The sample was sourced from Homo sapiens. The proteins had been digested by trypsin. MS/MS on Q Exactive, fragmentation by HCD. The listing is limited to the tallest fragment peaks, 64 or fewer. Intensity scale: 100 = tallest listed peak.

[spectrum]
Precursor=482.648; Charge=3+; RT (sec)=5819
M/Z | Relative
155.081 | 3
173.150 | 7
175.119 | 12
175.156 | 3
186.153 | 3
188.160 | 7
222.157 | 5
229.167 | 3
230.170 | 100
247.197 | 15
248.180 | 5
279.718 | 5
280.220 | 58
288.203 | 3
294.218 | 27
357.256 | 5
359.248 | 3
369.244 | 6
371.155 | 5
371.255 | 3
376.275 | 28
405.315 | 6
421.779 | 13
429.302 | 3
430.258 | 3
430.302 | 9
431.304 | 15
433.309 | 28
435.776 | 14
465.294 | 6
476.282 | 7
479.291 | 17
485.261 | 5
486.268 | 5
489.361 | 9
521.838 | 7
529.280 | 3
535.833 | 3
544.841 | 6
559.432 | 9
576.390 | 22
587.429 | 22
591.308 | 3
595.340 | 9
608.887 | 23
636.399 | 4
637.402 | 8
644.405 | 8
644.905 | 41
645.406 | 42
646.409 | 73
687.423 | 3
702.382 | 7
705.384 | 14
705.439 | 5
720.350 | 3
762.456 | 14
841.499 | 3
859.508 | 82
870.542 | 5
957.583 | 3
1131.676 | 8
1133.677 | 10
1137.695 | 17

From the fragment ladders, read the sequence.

With m/z 482.648 and charge 3+, the precursor has a neutral mass of 1444.922 Da.

y fragments, read from the C-terminus, starting with one water and one proton (19.018):
y1 376.275: +357.257 = K(+229.16)
y2 489.361: +113.086 = L/I
y3 576.390: +87.029 = S
y4 705.439: +129.049 = E
y5 762.456: +57.017 = G
y6 859.508: +97.052 = P
Gap between the last y ion and the whole peptide (MH+): 586.42 = K(+229.16) with the terminal +229.16

b ladder as read from the N-terminus, with a proton (1.007) as the base:
b1 587.429: +586.422 = K(+229.16) with the terminal +229.16
b 870.542: +283.113 = a gap (could be P + W, in either order)
b 957.583: +87.041 = S
From the final b ion to the full peptide (MH+, water subtracted): 470.34 = a gap (could be K(+229.16) + L/I, in either order)

Matched to (+229.16)-K(+229.16)PGESLK(+229.16), 1444.922 Da calc. Caveat: nothing in these steps tells L from I.

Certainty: confident, 99%
Assignments:
230.17  cleaved tag
294.22  b1^2+
359.25  y1-NH3
371.16  int PGES
371.26  b3^2+
376.28  y1
430.26  y6^2+
435.78  b4^2+
479.29  b5^2+
489.36  y2
535.83  b6^2+
559.43  a1
576.39  y3
587.43  b1
687.42  y4-H2O
705.44  y4
762.46  y5
841.50  y6-H2O
859.51  y6
870.54  b4
957.58  b5